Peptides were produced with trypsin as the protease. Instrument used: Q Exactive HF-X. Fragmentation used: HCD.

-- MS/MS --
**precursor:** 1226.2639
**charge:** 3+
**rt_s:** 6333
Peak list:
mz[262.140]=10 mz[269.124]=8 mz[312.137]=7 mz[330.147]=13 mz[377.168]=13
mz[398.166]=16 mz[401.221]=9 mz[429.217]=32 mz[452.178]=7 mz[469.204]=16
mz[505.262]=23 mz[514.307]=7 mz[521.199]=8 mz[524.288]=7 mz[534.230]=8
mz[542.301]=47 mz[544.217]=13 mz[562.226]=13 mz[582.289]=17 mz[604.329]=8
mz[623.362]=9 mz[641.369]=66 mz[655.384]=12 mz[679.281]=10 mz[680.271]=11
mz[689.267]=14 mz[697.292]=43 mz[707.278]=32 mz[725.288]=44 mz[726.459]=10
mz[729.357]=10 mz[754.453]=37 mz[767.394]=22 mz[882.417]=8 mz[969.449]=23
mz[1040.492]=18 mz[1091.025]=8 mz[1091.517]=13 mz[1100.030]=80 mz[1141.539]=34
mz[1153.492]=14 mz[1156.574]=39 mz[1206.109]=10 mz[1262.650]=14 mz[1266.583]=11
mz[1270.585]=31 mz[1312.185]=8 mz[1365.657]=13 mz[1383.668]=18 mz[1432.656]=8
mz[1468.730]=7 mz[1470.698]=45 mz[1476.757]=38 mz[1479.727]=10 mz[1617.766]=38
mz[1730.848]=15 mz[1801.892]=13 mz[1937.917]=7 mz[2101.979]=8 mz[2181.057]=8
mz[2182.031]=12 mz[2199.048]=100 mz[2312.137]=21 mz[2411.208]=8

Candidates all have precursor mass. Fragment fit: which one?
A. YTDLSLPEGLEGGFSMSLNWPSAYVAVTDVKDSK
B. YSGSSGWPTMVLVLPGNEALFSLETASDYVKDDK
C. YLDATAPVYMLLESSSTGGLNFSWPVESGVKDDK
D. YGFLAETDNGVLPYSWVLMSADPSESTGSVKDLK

Candidate B. How many b and y ions match? 1 for A, 29 for B, 4 for C and 0 for D.

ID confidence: 99%
Matched peaks: y2+ 262.140, int(PGN) 269.124, int(PTM-H2O) 312.137, int(PTM) 330.147, y3+ 377.168, int(PGNE) 398.166, int(PTMV) 429.217, int(PGNEA) 469.204, y4+ 505.262, b6-H2O+ 521.199, int(PTMVL) 542.301, int(PGNEAL) 582.289, y5+ 604.329, int(PTMVLV) 641.369, a7+ 697.292, b7-H2O+ 707.278, b7+ 725.288, y6+ 767.394, y7+ 882.417, y8+ 969.449, y9+ 1040.492, y20-H2O++ 1091.025, y20-NH3++ 1091.517, y20++ 1100.030, y10+ 1141.539, b11+ 1153.492, y21++ 1156.574, y22++ 1206.109, y23++ 1262.650, b12+ 1266.583, y11+ 1270.585, y24++ 1312.185, b13+ 1365.657, y12+ 1383.668, y13+ 1470.698, y27++ 1476.757, y14+ 1617.766, y15+ 1730.848, y16+ 1801.892, y19+ 2101.979, y20-H2O+ 2181.057, y20-NH3+ 2182.031, y20+ 2199.048, y21+ 2312.137, y22+ 2411.208